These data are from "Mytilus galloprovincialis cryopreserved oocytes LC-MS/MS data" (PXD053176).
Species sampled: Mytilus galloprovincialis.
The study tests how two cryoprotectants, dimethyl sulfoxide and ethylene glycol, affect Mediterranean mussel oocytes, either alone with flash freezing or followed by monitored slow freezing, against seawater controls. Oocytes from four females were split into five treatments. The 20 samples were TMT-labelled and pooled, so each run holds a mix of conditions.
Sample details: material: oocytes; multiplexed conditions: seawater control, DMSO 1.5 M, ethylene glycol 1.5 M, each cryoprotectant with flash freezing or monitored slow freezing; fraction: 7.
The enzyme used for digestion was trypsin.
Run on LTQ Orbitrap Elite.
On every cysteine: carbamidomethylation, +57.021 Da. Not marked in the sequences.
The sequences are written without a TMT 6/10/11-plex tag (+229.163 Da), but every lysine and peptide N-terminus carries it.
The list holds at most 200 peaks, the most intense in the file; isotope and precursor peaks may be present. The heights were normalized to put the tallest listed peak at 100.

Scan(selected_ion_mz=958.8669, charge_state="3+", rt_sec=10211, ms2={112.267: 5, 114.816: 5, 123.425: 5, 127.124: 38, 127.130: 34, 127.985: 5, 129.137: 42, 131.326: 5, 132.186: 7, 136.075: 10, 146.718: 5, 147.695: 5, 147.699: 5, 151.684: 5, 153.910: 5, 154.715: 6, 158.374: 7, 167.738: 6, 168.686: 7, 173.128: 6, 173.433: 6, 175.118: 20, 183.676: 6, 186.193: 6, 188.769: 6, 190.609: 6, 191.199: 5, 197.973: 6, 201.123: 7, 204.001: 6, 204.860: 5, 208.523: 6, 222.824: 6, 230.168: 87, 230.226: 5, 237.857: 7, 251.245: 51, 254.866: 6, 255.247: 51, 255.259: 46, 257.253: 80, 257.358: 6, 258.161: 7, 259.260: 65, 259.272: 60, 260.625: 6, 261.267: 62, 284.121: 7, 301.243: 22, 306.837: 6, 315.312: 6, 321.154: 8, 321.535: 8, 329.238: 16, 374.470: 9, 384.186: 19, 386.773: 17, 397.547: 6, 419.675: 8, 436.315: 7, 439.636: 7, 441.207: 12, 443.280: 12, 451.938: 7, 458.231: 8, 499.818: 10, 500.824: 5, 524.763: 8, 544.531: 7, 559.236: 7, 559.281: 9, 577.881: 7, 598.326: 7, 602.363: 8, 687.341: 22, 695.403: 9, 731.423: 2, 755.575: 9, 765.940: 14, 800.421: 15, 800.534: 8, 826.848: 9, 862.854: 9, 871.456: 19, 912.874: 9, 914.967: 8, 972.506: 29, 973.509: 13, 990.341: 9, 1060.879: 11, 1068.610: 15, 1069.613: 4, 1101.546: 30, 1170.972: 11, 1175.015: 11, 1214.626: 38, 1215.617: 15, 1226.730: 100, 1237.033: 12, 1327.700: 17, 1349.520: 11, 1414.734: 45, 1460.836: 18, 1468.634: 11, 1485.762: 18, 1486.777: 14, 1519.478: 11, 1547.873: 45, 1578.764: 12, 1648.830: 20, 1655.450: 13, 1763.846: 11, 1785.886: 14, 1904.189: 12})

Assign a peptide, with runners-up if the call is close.
VNKPTLDYASILETALQTGPER
Confidence in the match: 99%

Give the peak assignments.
{"175.118": "y1", "458.231": "y4", "559.281": "y5", "687.341": "y6", "800.421": "y7", "871.456": "y8", "972.506": "y9", "1101.546": "y10", "1214.626": "y11", "1327.700": "y12", "1414.734": "y13", "1485.762": "y14", "1648.830": "y15", "1763.846": "y16", "329.238": "b1", "443.280": "b2", "800.534": "b3", "499.818": "b5²⁺", "1226.730": "b7", "695.403": "b8²⁺", "1460.836": "b9", "1547.873": "b10", "384.186": "y3-NH3", "441.207": "y4-NH3", "765.940": "b10-NH3²⁺", "301.243": "a1", "284.121": "internal GPE", "136.075": "Imm-Y", "230.168": "tag ion", "127.124": "reporter", "127.130": "reporter", "129.137": "reporter", "973.509": "y9+i", "1486.777": "y14+i"}

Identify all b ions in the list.
b1, b2, b3, b5, b7, b8, b9 and b10.

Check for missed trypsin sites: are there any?
It has none.

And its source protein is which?
Solute carrier family 36 (Proton-coupled amino acid transporter) (MGAL_10B016094, A0A8B6DNF6), residues 122 to 143.

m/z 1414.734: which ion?
m/z 1414.734 = y13; the last 13 residues (SILETALQTGPER), charge 1+.